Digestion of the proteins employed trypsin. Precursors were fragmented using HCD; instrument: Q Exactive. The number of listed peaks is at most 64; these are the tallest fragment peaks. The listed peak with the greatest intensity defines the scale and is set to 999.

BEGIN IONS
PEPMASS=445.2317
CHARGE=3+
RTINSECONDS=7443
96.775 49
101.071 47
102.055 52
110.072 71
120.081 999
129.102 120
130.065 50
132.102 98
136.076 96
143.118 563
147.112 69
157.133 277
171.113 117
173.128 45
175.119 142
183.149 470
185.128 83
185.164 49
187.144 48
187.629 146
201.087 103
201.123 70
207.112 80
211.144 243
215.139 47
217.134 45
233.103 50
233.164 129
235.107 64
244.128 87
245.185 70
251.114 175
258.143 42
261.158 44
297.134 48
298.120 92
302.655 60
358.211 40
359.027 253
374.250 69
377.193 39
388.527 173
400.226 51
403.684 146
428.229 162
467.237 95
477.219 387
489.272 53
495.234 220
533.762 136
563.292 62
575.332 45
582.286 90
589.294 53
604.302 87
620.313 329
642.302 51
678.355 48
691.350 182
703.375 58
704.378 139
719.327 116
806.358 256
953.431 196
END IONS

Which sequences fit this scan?
1. GLPLFSDDDAKR (confident)

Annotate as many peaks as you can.
120.08 is F immonium, 143.12 is a(2)+, 183.15 is int(LP-CO), 477.22 is y(8)++, 806.36 is y(7)+, 211.14 is int(LP), 953.43 is y(8)+, 388.53 is y(10)+++, 187.63 is y(3)++, 403.68 is y(7)++, 175.12 is y(1)+, 533.76 is y(9)++, 233.16 is int(LF-CO), 171.11 is b(2)+, 719.33 is y(6)+, 582.29 is y(10)++, 604.30 is y(5)+, 207.11 is int(FS-CO), 374.25 is y(3)+, 235.11 is int(FS), 302.66 is y(5)++, 489.27 is y(4)+, 261.16 is int(LF), 358.21 is int(PLF)